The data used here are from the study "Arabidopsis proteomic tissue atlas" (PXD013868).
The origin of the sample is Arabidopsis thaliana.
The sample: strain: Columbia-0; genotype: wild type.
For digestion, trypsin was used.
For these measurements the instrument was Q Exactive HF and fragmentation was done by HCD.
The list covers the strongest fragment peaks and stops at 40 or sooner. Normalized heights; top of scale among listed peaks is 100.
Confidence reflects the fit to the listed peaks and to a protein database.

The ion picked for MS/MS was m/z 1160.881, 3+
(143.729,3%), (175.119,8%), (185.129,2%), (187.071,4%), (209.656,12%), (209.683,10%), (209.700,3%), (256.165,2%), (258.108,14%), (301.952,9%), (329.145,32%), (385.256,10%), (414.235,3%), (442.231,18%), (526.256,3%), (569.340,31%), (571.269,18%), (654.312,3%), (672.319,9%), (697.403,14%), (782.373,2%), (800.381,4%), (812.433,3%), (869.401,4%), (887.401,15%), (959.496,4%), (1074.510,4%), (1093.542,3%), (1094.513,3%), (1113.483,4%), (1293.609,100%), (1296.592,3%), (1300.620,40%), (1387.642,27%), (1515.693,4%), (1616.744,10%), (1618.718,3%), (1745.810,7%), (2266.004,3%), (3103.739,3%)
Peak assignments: 175.12 y1+; 256.17 int. AAL; 258.11 int. DAA; 329.15 int. DAAA; 385.26 y3+; 442.23 int. PTKD; 569.34 y5+; 697.40 y6+; 800.38 y14-NH3++; 812.43 y7+; 959.50 y8+; 1074.51 y9+; 1300.62 y11+; 1387.64 y12+; 1515.69 y13+; 1616.74 y14+; 1745.81 y15+
Proposed sequence: (+42.01)-M(+15.99)GAYETEKPTKDAAALETQSPEDFDQPSPLR 0.85; or none of these 0.15
Modified residues: acetylation on the N-terminus and oxidation on M1 | Theoretical neutral mass: 3479.6039 Da | Neutral mass: 3479.621 Da | Order not shown by the fragments: M1-L16, P21-E22, P27-S28, P29-L30